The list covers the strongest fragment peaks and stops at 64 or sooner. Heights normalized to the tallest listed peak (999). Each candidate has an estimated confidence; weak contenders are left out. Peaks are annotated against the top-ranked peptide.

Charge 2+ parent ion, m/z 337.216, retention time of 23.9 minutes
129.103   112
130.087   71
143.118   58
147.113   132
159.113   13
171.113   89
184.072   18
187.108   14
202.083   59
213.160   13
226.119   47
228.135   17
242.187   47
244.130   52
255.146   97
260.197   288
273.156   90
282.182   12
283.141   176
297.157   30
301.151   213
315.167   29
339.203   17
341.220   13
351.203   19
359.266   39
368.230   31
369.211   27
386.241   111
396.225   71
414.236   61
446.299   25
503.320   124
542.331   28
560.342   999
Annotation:
147.113 → y1
260.197 → y2
359.266 → y3
446.299 → y4
503.320 → y5
560.342 → y6
171.113 → b2
228.135 → b3
315.167 → b4
414.236 → b5
129.103 → y1-H2O
130.087 → y1-NH3
242.187 → y2-H2O
542.331 → y6-H2O
297.157 → b4-H2O
396.225 → b5-H2O
143.118 → a2
386.241 → a5
159.113 → int. SV-CO
184.072 → int. GGS-H2O
187.108 → int. SV
202.083 → int. GGS
213.160 → int. VL
226.119 → int. GSV-H2O
244.130 → int. GSV
301.151 → int. GGSV
Candidate peptides:
  IGGSVLK - very high
PTMs: none
Formula: C30H56N8O9
Calculated monoisotopic mass: 672.4170 Da
Share of listed intensity explained: 85%
Cleavages seen: 6 of 6
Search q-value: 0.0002
Protein match: C-CAP/cofactor C-like domain-containing protein (AXG93_613s1030, A0A176VNS2)
Protein positions: 86-92
Protein's organism: Marchantia polymorpha
Precursor neutral mass: 672.417 Da

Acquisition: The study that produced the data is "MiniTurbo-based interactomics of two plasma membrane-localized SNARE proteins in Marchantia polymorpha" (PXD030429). Sample from Marchantia polymorpha. Digestion protease: trypsin. Peptides were fragmented with HCD and the spectra were recorded on Q Exactive.